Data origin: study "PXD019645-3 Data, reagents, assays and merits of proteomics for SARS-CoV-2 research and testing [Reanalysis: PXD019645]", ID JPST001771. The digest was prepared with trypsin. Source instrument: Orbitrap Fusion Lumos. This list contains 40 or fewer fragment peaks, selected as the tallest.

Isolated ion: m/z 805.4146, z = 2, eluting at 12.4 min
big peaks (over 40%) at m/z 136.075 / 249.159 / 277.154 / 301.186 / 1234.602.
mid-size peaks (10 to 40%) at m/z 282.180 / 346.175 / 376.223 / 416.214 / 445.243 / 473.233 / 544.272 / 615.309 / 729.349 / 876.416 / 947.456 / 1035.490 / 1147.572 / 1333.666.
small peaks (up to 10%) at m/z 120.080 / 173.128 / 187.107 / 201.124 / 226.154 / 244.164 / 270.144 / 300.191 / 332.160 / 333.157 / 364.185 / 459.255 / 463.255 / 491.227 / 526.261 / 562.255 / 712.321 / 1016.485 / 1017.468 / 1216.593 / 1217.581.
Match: YLVSISAFNAAGDGPK (near certain, 99%)
Calculated mass: 1608.8148 Da
Cleavages seen: 12 of 15
Neutral mass: 1608.815 Da
Stretches of unproven order: Y1-L2, I5-S6, P15-K16
Labelled peaks:
| m/z | ion |
|---|---|
| 120.080 | Imm-F |
| 136.075 | Imm-Y |
| 173.128 | int(SI-CO) |
| 187.107 | int(VS) |
| 201.124 | int(SI) |
| 226.154 | y(2)-H2O |
| 244.164 | y(2) |
| 249.159 | a(2) |
| 277.154 | b(2) |
| 282.180 | int(LVS-H2O) |
| 300.191 | int(LVS) |
| 301.186 | y(3) |
| 333.157 | int(AFN) |
| 376.223 | b(3) |
| 416.214 | y(4) |
| 445.243 | b(4)-H2O |
| 463.255 | b(4) |
| 473.233 | y(5) |
| 526.261 | y(6)-H2O |
| 544.272 | y(6) |
| 615.309 | y(7) |
| 712.321 | y(8)-NH3 |
| 729.349 | y(8) |
| 876.416 | y(9) |
| 947.456 | y(10) |
| 1016.485 | y(11)-H2O |
| 1017.468 | y(11)-NH3 |
| 1147.572 | y(12) |
| 1216.593 | y(13)-H2O |
| 1217.581 | y(13)-NH3 |
| 1234.602 | y(13) |
| 1333.666 | y(14) |